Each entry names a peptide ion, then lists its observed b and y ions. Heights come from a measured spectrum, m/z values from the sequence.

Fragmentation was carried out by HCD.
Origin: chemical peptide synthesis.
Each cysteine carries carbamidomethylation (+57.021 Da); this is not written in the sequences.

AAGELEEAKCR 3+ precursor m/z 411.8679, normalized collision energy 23
143.081, 11 = b2; 175.119, 1 = y1; 200.103, 1 = b3; 232.126, 1 = y3^2; 267.644, 1 = y4^2; 329.146, 1 = b4; 332.166, 1 = y5^2; 335.150, 1 = y2
396.687, 2 = y6^2; 442.230, 1 = b5; 453.229, 10 = y7^2; 463.245, 1 = y3; 517.750, 4 = y8^2; 530.242, 1 = b10^2; 534.282, 2 = y4; 546.261, 100 = y9^2
571.272, 1 = b6; 581.780, 28 = y10^2; 663.324, 2 = y5; 700.315, 1 = b7; 792.367, 2 = y6; 905.451, 1 = y7

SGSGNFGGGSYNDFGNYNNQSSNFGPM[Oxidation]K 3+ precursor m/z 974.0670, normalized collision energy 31
145.061, 15 = b2; 147.113, 12 = y1; 232.093, 7 = b3; 391.201, 56 = y3; 403.157, 13 = b5; 448.222, 100 = y4; 550.226, 26 = b6; 595.291, 29 = y5
607.247, 11 = b7; 709.334, 17 = y6; 796.366, 32 = y7; 808.322, 6 = b10; 883.398, 66 = y8; 971.385, 9 = b11; 1011.456, 11 = y9; 1125.499, 19 = y10
1200.455, 19 = b13; 1239.542, 25 = y11

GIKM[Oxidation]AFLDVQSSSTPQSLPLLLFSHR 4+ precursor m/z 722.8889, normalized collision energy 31
171.113, 10 = b2; 175.119, 10 = y1; 299.208, 2 = b3; 312.178, 5 = y2; 330.185, 5 = y5^2; 332.678, 3 = b6^2; 386.727, 3 = y6^2; 389.220, 2 = b7^2
399.210, 16 = y3; 446.243, 3 = b4; 446.733, 25 = b8^2; 469.942, 12 = y12^3; 491.795, 14 = y8^2; 496.268, 9 = b9^2; 517.280, 8 = b5; 546.278, 28 = y4
560.297, 7 = b10^2; 603.813, 5 = b11^2; 655.883, 4 = y11^2; 659.362, 23 = y5; 664.349, 18 = b6; 704.409, 100 = y12^2; 754.933, 12 = y13^2; 772.446, 13 = y6
777.433, 15 = b7; 791.425, 3 = y21^3; 798.449, 13 = y14^2; 841.965, 17 = y15^2; 885.481, 39 = y16^2; 892.460, 44 = b8; 897.441, 3 = b17^2; 949.510, 11 = y17^2
982.583, 96 = y8; 991.528, 16 = b9; 1056.558, 3 = y19^2; 1095.667, 5 = y9; 1182.699, 14 = y10; 1407.811, 15 = y12

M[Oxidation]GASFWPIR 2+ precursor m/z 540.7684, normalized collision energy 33
175.119, 22 = y1; 205.064, 63 = b2; 276.101, 38 = b3; 286.171, 1 = y4^2; 288.203, 6 = y2; 359.705, 2 = y5^2; 363.133, 6 = b4; 385.256, 97 = y3
510.202, 3 = b5; 571.335, 56 = y4; 696.281, 2 = b6; 718.404, 36 = y5; 805.436, 100 = y6; 876.473, 25 = y7; 933.494, 30 = y8

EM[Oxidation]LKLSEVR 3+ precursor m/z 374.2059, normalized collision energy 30
137.597, 1 = y2^2; 175.119, 46 = y1; 245.635, 3 = y4^2; 274.187, 64 = y2; 277.085, 4 = b2; 366.224, 22 = y6^2; 403.230, 50 = y3; 422.766, 13 = y7^2
490.262, 100 = y4; 496.284, 4 = y8^2; 603.346, 83 = y5; 731.441, 9 = y6

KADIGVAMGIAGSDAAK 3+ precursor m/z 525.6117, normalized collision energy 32
145.097, 66 = y3^2; 147.113, 10 = y1; 200.139, 3 = b2; 218.150, 9 = y2; 289.187, 11 = y3; 292.674, 1 = b6^2; 310.156, 5 = y7^2; 315.166, 3 = b3
328.192, 5 = b7^2; 366.698, 3 = y8^2; 393.713, 3 = b8^2; 395.209, 1 = y9^2; 404.214, 5 = y4; 422.223, 7 = b9^2; 428.250, 5 = b4; 485.272, 8 = b5
491.246, 10 = y5; 514.284, 1 = b11^2; 548.267, 72 = y6; 584.340, 23 = b6; 619.305, 100 = y7; 655.377, 49 = b7; 732.389, 9 = y8; 786.418, 6 = b8
789.410, 25 = y9; 843.439, 49 = b9; 920.451, 4 = y10; 956.523, 8 = b10; 1027.560, 1 = b11

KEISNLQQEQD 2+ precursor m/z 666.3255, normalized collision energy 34
134.045, 35 = y1; 258.145, 26 = b2; 262.103, 100 = y2; 286.656, 1 = b5^2; 343.198, 17 = b6^2; 371.229, 97 = b3; 391.146, 11 = y3; 407.227, 17 = b7^2
458.261, 23 = b4; 471.256, 12 = b8^2; 519.205, 9 = y4; 535.777, 8 = b9^2; 572.304, 50 = b5; 647.263, 3 = y5; 685.388, 54 = b6; 813.446, 48 = b7
941.505, 24 = b8; 1070.548, 15 = b9

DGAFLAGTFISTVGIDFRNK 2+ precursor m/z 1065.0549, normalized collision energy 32
147.113, 5 = y1; 173.056, 16 = b2; 244.093, 67 = b3; 261.156, 12 = y2; 391.161, 55 = b4; 504.245, 24 = b5; 564.325, 79 = y4; 575.282, 14 = b6
632.304, 12 = b7; 679.352, 28 = y5; 813.436, 14 = y15^2; 849.458, 55 = y7; 869.978, 17 = y16^2; 880.420, 13 = b9; 943.512, 11 = y17^2; 948.526, 15 = y8
1007.541, 9 = y19^2; 1049.574, 24 = y9; 1136.606, 100 = y10; 1249.690, 58 = y11; 1396.758, 43 = y12; 1497.806, 29 = y13; 1554.828, 74 = y14; 1625.865, 62 = y15

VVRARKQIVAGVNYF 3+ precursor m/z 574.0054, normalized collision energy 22
166.086, 23 = y1; 329.150, 15 = y2; 443.193, 2 = y3; 525.848, 1 = b9^2; 561.367, 1 = b10^2; 589.878, 2 = b11^2; 639.412, 19 = b12^2; 696.433, 100 = b13^2
777.965, 41 = b14^2

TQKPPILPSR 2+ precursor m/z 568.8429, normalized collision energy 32
175.119, 2 = y1; 230.114, 35 = b2; 341.716, 5 = y6^2; 358.208, 3 = b3; 359.204, 4 = y3; 390.242, 32 = y7^2; 454.290, 12 = y8^2; 455.261, 3 = b4
472.288, 3 = y4; 518.319, 1 = y9^2; 585.372, 1 = y5; 665.398, 1 = b6; 682.425, 16 = y6; 778.482, 1 = b7; 779.477, 100 = y7; 907.572, 11 = y8

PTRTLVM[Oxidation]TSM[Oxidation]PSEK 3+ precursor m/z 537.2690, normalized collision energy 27
147.113, 15 = y1; 199.108, 3 = b2; 276.155, 3 = y2; 285.174, 36 = b5^2; 334.708, 63 = b6^2; 347.657, 5 = y6^2; 355.209, 3 = b3; 398.181, 4 = y7^2
408.226, 89 = b7^2; 456.257, 3 = b4; 458.750, 14 = b8^2; 460.240, 68 = y4; 471.699, 30 = y8^2; 502.266, 10 = b9^2; 521.233, 3 = y9^2; 569.341, 59 = b5
575.783, 10 = b10^2; 607.276, 30 = y5; 668.409, 87 = b6; 694.308, 50 = y6; 706.350, 24 = y12^2; 732.347, 10 = b13^2; 756.873, 59 = y13^2; 795.355, 100 = y7
815.444, 15 = b7; 942.391, 41 = y8; 1150.559, 3 = b10

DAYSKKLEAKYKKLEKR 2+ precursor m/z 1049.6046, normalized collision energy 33
175.119, 78 = y1; 187.071, 14 = b2; 303.214, 100 = y2; 350.135, 66 = b3; 432.257, 18 = y3; 437.167, 46 = b4; 545.341, 24 = y4; 565.262, 6 = b5
673.436, 39 = y5; 693.357, 53 = b6; 703.430, 8 = y11^2; 767.477, 40 = y12^2; 801.531, 40 = y6; 806.441, 59 = b7; 831.525, 48 = y13^2; 875.041, 74 = y14^2
898.501, 3 = b15^2; 935.483, 43 = b8; 956.573, 40 = y15^2; 962.549, 9 = b16^2; 964.594, 74 = y7; 992.091, 71 = y16^2; 1006.520, 22 = b9; 1092.689, 60 = y8
1134.615, 14 = b10; 1163.726, 90 = y9; 1292.769, 87 = y10; 1297.679, 9 = b11; 1405.853, 85 = y11; 1425.774, 5 = b12; 1533.948, 28 = y12